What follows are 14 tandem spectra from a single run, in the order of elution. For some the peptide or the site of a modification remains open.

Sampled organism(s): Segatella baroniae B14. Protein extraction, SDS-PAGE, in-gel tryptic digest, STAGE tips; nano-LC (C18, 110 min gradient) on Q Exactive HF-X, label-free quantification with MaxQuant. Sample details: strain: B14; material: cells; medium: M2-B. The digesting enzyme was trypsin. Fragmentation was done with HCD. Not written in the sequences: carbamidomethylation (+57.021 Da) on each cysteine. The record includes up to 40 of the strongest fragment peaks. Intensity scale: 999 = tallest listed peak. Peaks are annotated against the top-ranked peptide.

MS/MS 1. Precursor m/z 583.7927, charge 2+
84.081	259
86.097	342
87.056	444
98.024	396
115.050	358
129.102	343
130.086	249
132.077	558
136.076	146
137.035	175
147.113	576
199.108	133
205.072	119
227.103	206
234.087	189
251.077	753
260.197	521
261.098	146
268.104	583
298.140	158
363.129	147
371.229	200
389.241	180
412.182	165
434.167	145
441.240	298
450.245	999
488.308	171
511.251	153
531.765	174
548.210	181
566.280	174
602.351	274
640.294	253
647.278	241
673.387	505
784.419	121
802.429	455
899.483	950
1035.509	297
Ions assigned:
m/z 147.113: y1+
m/z 260.197: y2+
m/z 389.241: y3+
m/z 488.308: y4+
m/z 602.351: y5+
m/z 673.387: y6+
m/z 802.429: y7+
m/z 899.483: y8+
m/z 450.245: y8++
m/z 268.104: b2+
m/z 129.102: y1-H2O+
m/z 130.086: y1-NH3+
m/z 371.229: y3-H2O+
m/z 784.419: y7-H2O+
m/z 441.240: y8-H2O++
m/z 1035.509: y9-NH3+
m/z 251.077: b2-NH3+
m/z 548.210: b5-NH3+
m/z 87.056: a1+
m/z 199.108: int PE-CO
m/z 227.103: int PE
m/z 298.140: int PEA
m/z 412.182: int PEAN
m/z 511.251: int PEANV
m/z 640.294: int PEANVE
m/z 84.081: imm. K-NH3
m/z 86.097: imm. L/I
Leading candidate: NH(ox)PEANVEIK [75%]

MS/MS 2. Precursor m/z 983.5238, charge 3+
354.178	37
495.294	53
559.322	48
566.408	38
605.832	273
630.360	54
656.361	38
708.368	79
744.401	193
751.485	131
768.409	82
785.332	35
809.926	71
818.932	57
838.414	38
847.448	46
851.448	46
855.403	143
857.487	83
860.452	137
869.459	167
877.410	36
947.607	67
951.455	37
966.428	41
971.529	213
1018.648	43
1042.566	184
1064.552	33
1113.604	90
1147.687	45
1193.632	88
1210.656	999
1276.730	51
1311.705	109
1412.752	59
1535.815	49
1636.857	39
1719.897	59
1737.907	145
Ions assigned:
m/z 559.322: y5+
m/z 630.360: y6+
m/z 744.401: y7+
m/z 857.487: y8+
m/z 971.529: y9+
m/z 1042.566: y10+
m/z 1113.604: y11+
m/z 1210.656: y12+
m/z 605.832: y12++
m/z 1311.705: y13+
m/z 656.361: y13++
m/z 1412.752: y14+
m/z 566.408: b5+
m/z 751.485: b7+
m/z 947.607: b9+
m/z 1018.648: b10+
m/z 1147.687: b11+
m/z 1276.730: b12+
m/z 1535.815: b15+
m/z 768.409: b15++
m/z 1636.857: b16+
m/z 818.932: b16++
m/z 1737.907: b17+
m/z 869.459: b17++
m/z 1193.632: y12-NH3+
m/z 809.926: b16-H2O++
m/z 1719.897: b17-H2O+
m/z 860.452: b17-H2O++
m/z 354.178: int PAAN
m/z 495.294: int PVLGQ
Leading candidate: KKPVLGQPVAEESGDTTPAANINANNAIK at M+1 [99%]
Monoisotopic mass: 2946.5411 Da
Intensity explained: 87%

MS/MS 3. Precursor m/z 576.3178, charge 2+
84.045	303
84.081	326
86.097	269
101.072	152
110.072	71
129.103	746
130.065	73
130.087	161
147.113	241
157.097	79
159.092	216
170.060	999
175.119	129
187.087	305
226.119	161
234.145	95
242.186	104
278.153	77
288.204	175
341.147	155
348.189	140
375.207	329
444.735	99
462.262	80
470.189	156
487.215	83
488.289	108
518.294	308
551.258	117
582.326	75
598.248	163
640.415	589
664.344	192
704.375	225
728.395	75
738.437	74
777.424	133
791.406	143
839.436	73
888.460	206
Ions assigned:
m/z 147.113: y1+
m/z 278.153: y2+
m/z 375.207: y3+
m/z 488.289: y4+
m/z 738.437: y6+
m/z 462.262: y8++
m/z 551.258: b5+
m/z 664.344: b6+
m/z 777.424: b7+
m/z 129.103: y1-H2O+
m/z 130.087: y1-NH3+
m/z 84.045: imm. Q-NH3
m/z 84.081: imm. K-NH3
m/z 86.097: imm. L/I
m/z 101.072: imm. Q
m/z 110.072: imm. H
Leading candidate: LN(deam)GQHILPMK [98%]
Monoisotopic mass: 1150.6169 Da
Intensity explained: 41%

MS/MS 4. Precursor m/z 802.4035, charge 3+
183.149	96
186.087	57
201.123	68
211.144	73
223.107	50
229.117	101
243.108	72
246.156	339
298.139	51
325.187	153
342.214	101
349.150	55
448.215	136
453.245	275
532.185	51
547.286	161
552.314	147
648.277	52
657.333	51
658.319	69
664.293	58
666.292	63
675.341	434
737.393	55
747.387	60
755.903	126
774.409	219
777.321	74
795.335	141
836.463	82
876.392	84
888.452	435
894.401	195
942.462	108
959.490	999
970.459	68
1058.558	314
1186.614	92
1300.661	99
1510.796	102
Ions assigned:
m/z 246.156: y2+
m/z 448.215: y4+
m/z 547.286: y5+
m/z 675.341: y6+
m/z 774.409: y7+
m/z 888.452: y8+
m/z 959.490: y9+
m/z 1058.558: y10+
m/z 1186.614: y11+
m/z 1300.661: y12+
m/z 1510.796: y14+
m/z 755.903: y14++
m/z 229.117: b2+
m/z 664.293: b6+
m/z 795.335: b7+
m/z 894.401: b8+
m/z 657.333: y6-H2O+
m/z 658.319: y6-NH3+
m/z 942.462: y9-NH3+
m/z 747.387: y14-NH3++
m/z 298.139: b3-H2O+
m/z 777.321: b7-H2O+
m/z 876.392: b8-H2O+
m/z 201.123: a2+
m/z 183.149: int PL-CO
m/z 186.087: int GQ
m/z 211.144: int PL
m/z 243.108: int NQ
m/z 325.187: int PLN
m/z 349.150: int YGQ
m/z 453.245: int PLNQ
m/z 552.314: int PLNQV
Leading candidate: VESYGQMVPLNQVANVQVSDAR at M+1 [99%]
Monoisotopic mass: 2403.1853 Da
Intensity explained: 91%

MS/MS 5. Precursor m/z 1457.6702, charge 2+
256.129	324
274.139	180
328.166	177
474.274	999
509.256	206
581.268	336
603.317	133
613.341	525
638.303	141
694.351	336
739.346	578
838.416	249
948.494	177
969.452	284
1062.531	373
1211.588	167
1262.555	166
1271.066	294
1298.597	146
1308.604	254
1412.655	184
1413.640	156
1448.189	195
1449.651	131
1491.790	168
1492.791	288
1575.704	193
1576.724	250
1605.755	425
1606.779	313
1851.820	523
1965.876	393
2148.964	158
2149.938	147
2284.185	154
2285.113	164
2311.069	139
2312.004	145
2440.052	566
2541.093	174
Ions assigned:
m/z 509.256: y5+
m/z 638.303: y6+
m/z 739.346: y7+
m/z 838.416: y8+
m/z 969.452: y9+
m/z 1211.588: y11+
m/z 1298.597: y12+
m/z 1412.655: y13+
m/z 1575.704: y14+
m/z 2541.093: y22+
m/z 1271.066: y22++
m/z 274.139: b3+
m/z 1262.555: y22-NH3++
m/z 256.129: b3-H2O+
Leading candidate: TTAVPTFNNN(deam)NYYNSELMVTESTSSK at M+1 [20%]; TTAVPTFN(deam)NNNYYNSELMVTESTSSK at M+1 [15%]; TTAVPTFNN(deam)NNYYNSELMVTESTSSK at M+1 [15%]; TTAVPTFNNNNYYNSELMVTESTSSK at M+2 [15%]
Deamidation and a 13C precursor both add about 1 Da.

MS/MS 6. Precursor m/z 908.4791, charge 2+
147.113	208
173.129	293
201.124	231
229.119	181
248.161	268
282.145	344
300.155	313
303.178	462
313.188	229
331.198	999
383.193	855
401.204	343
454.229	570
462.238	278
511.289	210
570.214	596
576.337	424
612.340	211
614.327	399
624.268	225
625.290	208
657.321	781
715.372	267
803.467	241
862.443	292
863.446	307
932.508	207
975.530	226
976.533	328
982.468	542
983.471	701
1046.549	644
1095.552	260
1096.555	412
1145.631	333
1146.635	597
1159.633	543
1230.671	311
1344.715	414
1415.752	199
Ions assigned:
m/z 147.113: y1+
m/z 248.161: y2+
m/z 576.337: y5+
m/z 803.467: y7+
m/z 932.508: y8+
m/z 1046.549: y9+
m/z 1159.633: y10+
m/z 1230.671: y11+
m/z 1344.715: y12+
m/z 1415.752: y13+
m/z 229.119: b2+
m/z 300.155: b3+
m/z 401.204: b4+
m/z 657.321: b7+
m/z 282.145: b3-H2O+
m/z 383.193: b4-H2O+
m/z 454.229: b5-H2O+
m/z 201.124: a2+
Leading candidate: (fo)-LSATANALNENLSQITK [45%]; LS(fo)ATANALNENLSQITK [45%]
The fragments leave the site open.

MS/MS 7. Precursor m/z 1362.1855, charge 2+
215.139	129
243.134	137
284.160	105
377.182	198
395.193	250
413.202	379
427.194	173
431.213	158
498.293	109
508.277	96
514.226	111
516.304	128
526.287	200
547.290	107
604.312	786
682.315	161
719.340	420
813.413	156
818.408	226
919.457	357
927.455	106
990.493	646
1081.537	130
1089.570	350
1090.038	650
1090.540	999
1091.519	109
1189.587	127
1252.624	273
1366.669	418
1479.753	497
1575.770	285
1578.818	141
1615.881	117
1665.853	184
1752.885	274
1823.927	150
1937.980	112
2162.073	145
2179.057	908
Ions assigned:
m/z 547.290: y5+
m/z 604.312: y6+
m/z 719.340: y7+
m/z 818.408: y8+
m/z 919.457: y9+
m/z 990.493: y10+
m/z 1089.570: y11+
m/z 1252.624: y12+
m/z 1366.669: y13+
m/z 1479.753: y14+
m/z 1578.818: y15+
m/z 1665.853: y16+
m/z 1752.885: y17+
m/z 1823.927: y18+
m/z 1937.980: y19+
m/z 2179.057: y22+
m/z 1090.038: y22++
m/z 243.134: b2+
m/z 431.213: b4+
m/z 413.202: b4-H2O+
m/z 526.287: b5-H2O+
m/z 215.139: a2+
m/z 377.182: int NYV
m/z 427.194: int PGSNA
m/z 514.226: int PGSNAS
m/z 1090.540: y22++ 13C
Leading candidate: ELTSLPGSNASSVLNYVATVDGPTAMK at M+1 [99%]
Monoisotopic mass: 2721.3531 Da
Intensity explained: 82%

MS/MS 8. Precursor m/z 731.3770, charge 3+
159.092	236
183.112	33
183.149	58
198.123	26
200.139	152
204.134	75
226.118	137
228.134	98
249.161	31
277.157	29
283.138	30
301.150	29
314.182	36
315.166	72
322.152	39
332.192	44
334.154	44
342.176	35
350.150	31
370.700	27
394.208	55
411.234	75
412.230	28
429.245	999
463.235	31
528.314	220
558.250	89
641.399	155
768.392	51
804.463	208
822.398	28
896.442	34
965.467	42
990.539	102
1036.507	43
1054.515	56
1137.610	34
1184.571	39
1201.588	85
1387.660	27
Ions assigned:
m/z 204.134: y2+
m/z 332.192: y3+
m/z 429.245: y4+
m/z 528.314: y5+
m/z 641.399: y6+
m/z 804.463: y7+
m/z 990.539: y8+
m/z 1137.610: y9+
m/z 228.134: b2+
m/z 315.166: b3+
m/z 558.250: b5+
m/z 768.392: b7+
m/z 896.442: b9+
m/z 1054.515: b11+
m/z 1201.588: b12+
m/z 1387.660: b13+
m/z 314.182: y3-H2O+
m/z 411.234: y4-H2O+
m/z 822.398: b8-NH3+
m/z 965.467: b10-H2O+
m/z 1036.507: b11-H2O+
m/z 200.139: a2+
m/z 198.123: int QP-CO
m/z 226.118: int QP
m/z 249.161: int YL-CO
m/z 277.157: int YL
m/z 283.138: int PQG
m/z 322.152: int WY-CO
m/z 334.154: int FW
m/z 350.150: int WY
m/z 463.235: int WYL
m/z 159.092: imm. W
Leading candidate: NLSDQPIAGSAFWYLVPQGK at M+1 [99%]
Monoisotopic mass: 2190.1110 Da
Intensity explained: 92%

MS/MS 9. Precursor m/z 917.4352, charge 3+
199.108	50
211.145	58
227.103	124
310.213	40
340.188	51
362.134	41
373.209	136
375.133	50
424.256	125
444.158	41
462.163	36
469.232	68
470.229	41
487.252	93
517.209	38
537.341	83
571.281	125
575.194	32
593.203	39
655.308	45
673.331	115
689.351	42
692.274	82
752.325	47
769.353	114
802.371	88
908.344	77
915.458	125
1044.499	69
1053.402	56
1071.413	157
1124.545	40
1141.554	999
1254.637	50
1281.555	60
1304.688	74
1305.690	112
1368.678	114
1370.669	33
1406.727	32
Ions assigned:
m/z 373.209: y3+
m/z 487.252: y4+
m/z 673.331: y5+
m/z 802.371: y6+
m/z 915.458: y7+
m/z 1044.499: y8+
m/z 1141.554: y9+
m/z 571.281: y9++
m/z 1254.637: y10+
m/z 1368.678: y11+
m/z 375.133: b3+
m/z 462.163: b4+
m/z 593.203: b5+
m/z 692.274: b6+
m/z 908.344: b8+
m/z 1071.413: b9+
m/z 1281.555: b11+
m/z 470.229: y4-NH3+
m/z 444.158: b4-H2O+
m/z 575.194: b5-H2O+
m/z 1053.402: b9-H2O+
m/z 199.108: int PE-CO
m/z 211.145: int PL
m/z 227.103: int PE
m/z 310.213: int PLV
m/z 340.188: int IPE
m/z 424.256: int PLVN
m/z 469.232: int PEIE
m/z 537.341: int PLVNI
m/z 655.308: int PEIEW
m/z 769.353: int PEIEWN
Leading candidate: MDQSMVTDYPLVNIPEIEWNPEK at M+2 [99%]
Monoisotopic mass: 2747.2823 Da
Intensity explained: 88%

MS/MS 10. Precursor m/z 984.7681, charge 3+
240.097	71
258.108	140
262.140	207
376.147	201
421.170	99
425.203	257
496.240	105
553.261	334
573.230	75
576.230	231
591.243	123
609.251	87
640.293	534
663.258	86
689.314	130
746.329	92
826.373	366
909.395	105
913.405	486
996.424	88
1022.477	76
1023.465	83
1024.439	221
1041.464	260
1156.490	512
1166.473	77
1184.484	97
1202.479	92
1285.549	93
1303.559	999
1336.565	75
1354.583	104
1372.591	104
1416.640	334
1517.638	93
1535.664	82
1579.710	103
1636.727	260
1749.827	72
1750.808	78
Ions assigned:
m/z 262.140: y2+
m/z 425.203: y3+
m/z 496.240: y4+
m/z 553.261: y5+
m/z 640.293: y6+
m/z 826.373: y7+
m/z 913.405: y8+
m/z 1041.464: y9+
m/z 1156.490: y10+
m/z 1303.559: y11+
m/z 1416.640: y12+
m/z 1579.710: y13+
m/z 1636.727: y14+
m/z 1749.827: y15+
m/z 1202.479: b11+
m/z 1372.591: b13+
m/z 1535.664: b14+
m/z 1024.439: y9-NH3+
m/z 1285.549: y11-H2O+
m/z 258.108: b3-H2O+
m/z 421.170: b4-H2O+
m/z 609.251: b6-H2O+
m/z 1184.484: b11-H2O+
m/z 1354.583: b13-H2O+
m/z 1517.638: b14-H2O+
m/z 376.147: int PYD
m/z 576.230: int PYDAE
m/z 689.314: int PYDAEL
Leading candidate: STSYTSPYDAELGYIFDQSWSGAYDK at M+1 [99%]
Monoisotopic mass: 2950.2821 Da
Intensity explained: 87%

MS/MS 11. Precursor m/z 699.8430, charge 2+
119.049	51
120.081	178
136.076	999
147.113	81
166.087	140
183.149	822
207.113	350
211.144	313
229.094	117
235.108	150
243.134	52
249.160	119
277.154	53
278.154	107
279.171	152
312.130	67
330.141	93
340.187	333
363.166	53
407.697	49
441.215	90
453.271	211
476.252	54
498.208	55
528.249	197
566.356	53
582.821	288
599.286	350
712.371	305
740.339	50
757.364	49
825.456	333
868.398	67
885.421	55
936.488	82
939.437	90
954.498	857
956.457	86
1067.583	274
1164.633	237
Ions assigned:
m/z 166.087: y1+
m/z 279.171: y2+
m/z 229.094: b2+
m/z 330.141: b3+
m/z 757.364: b6+
m/z 885.421: b8+
m/z 956.457: b9+
m/z 312.130: b3-H2O+
m/z 498.208: b4-H2O+
m/z 740.339: b6-NH3+
m/z 868.398: b8-NH3+
m/z 939.437: b9-NH3+
m/z 363.166: int GAAY
m/z 120.081: imm. F
m/z 136.076: imm. Y
Leading candidate: NNTWQIGAAYLF at M+1 [99%]
Monoisotopic mass: 1396.6776 Da
Intensity explained: 28%

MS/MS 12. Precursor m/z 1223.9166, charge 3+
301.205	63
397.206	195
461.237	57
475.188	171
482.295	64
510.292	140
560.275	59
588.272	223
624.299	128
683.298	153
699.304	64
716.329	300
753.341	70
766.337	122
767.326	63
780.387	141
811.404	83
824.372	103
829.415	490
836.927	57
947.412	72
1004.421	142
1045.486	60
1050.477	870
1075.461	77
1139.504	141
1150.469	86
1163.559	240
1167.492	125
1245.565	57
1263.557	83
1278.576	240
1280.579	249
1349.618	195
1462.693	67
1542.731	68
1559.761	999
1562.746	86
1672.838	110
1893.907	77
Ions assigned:
m/z 461.237: y4+
m/z 624.299: y5+
m/z 753.341: y6+
m/z 824.372: y7+
m/z 1050.477: y9+
m/z 1163.559: y10+
m/z 1278.576: y11+
m/z 1349.618: y12+
m/z 1462.693: y13+
m/z 1559.761: y14+
m/z 780.387: y14++
m/z 1672.838: y15+
m/z 836.927: y15++
m/z 475.188: b4+
m/z 588.272: b5+
m/z 716.329: b6+
m/z 829.415: b7+
m/z 1542.731: y14-NH3+
m/z 699.304: b6-NH3+
m/z 811.404: b7-H2O+
m/z 560.275: a5+
m/z 397.206: int PLAD
m/z 510.292: int PLADL
m/z 683.298: int PLDNNE
Leading candidate: N(deam)MLDIQIPLDNNETYGYLPLADLPEAEYNAEK at M+2 [90%]
Monoisotopic mass: 3666.7287 Da
Intensity explained: 77%

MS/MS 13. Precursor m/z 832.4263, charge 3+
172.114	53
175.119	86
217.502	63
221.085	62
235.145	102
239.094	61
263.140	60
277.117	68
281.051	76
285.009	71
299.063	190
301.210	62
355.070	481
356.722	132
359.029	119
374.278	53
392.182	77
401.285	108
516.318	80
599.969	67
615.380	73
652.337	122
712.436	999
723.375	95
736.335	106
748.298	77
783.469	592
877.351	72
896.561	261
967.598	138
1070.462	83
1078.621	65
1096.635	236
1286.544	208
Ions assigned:
m/z 175.119: y1+
m/z 401.285: y3+
m/z 516.318: y4+
m/z 615.380: y5+
m/z 712.436: y6+
m/z 356.722: y6++
m/z 783.469: y7+
m/z 896.561: y8+
m/z 967.598: y9+
m/z 1096.635: y10+
m/z 263.140: b2+
m/z 392.182: b3+
m/z 652.337: b5+
m/z 723.375: b6+
m/z 1286.544: b11+
m/z 1078.621: y10-H2O+
m/z 235.145: a2+
m/z 277.117: int EF
Leading candidate: VYEFLAN(deam)GFEDIEALAPVDILR [90%]
Monoisotopic mass: 2494.2632 Da
Intensity explained: 67%

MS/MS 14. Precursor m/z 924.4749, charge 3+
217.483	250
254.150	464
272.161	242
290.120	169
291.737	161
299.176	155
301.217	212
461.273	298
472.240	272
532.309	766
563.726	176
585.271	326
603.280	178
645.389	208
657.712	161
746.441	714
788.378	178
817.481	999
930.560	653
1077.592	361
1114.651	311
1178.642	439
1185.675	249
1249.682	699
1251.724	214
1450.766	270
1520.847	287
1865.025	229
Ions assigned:
m/z 461.273: y4+
m/z 532.309: y5+
m/z 645.389: y6+
m/z 746.441: y7+
m/z 817.481: y8+
m/z 930.560: y9+
m/z 1077.592: y10+
m/z 1178.642: y11+
m/z 1249.682: y12+
m/z 1520.847: y15+
m/z 1865.025: y19+
m/z 272.161: b3+
m/z 472.240: b5+
m/z 603.280: b6+
m/z 1114.651: y11-CH4SO+
m/z 254.150: b3-H2O+
m/z 585.271: b6-H2O+
Leading candidate: ASIAEMATMGTSVASIATM(ox)IATIANLSK at M+1 [99%]
Monoisotopic mass: 2769.3962 Da
Intensity explained: 77%